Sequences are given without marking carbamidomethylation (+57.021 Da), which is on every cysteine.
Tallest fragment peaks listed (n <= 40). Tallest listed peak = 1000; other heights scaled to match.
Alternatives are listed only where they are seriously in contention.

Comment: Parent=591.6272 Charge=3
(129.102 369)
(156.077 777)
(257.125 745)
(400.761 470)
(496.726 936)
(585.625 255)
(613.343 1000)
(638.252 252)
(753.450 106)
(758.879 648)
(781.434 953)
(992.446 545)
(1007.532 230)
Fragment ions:
* 156.077 = y1+ +H
* 257.125 = y2+ +T
* 638.252 = y5+ +HED
* 992.446 = y8+ +PEK
* 496.726 = y8++
* 613.343 = b6+
* 781.434 = b8+ +PA
* 1007.532 = b10+ +PE
* 758.879 = b14++
* 585.625 = precursor-H2O+++
First choice: RIQAGSPAPEKHEDTH (prob. 90%)
PTMs: none
Theoretical neutral mass: 1771.8602 Da
Share of listed intensity explained: 87%
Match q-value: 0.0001
Protein's organism: Pseudomonas putida
Measured neutral mass: 1771.860 Da

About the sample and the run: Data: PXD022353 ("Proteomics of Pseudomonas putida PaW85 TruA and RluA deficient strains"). The sample was sourced from Pseudomonas putida KT2440. The sample: strain: PaW85 (KT2440 isogenic); material: whole cells; genotype: truA deletion; medium: M9 glucose + casamino acids; time: mid-log phase. Proteins were digested with trypsin. Source instrument: LTQ Orbitrap XL.